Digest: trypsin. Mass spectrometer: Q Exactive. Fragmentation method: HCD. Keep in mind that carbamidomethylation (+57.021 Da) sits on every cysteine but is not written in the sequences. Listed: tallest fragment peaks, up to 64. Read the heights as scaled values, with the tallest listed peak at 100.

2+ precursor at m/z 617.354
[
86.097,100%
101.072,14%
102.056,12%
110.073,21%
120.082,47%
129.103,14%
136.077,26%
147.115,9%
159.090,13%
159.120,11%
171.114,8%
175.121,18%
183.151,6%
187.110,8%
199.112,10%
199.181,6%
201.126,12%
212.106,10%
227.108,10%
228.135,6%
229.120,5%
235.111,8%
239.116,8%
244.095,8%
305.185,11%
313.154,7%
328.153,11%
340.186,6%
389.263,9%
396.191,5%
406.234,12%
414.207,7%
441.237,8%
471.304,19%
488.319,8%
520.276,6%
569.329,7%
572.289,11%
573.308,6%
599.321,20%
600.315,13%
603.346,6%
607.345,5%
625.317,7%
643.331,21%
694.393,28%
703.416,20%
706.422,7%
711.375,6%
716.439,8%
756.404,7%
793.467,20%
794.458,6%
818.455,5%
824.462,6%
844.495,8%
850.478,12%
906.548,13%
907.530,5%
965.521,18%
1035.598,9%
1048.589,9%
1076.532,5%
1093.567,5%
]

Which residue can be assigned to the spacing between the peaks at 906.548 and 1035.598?
gap=129.050; residue=glutamate (E); residue mass=129.043

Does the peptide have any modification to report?
None.

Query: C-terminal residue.
That is arginine (R).

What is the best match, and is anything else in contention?
1. TPELVSALTFR: confident

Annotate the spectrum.
86.097 -> imm. L/I, 120.082 -> imm. F, 694.393 -> y(6), 793.467 -> y(7), 175.121 -> y(1), 906.548 -> y(8), 102.056 -> imm. E, 328.153 -> b(3), 199.112 -> b(2), 1035.598 -> y(9), 171.114 -> a(2), 441.237 -> b(4)

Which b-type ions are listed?
b2, b3 and b4.

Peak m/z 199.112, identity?
The peak at m/z 199.112 is b(2): the first 2 residues (TP), charge 1+.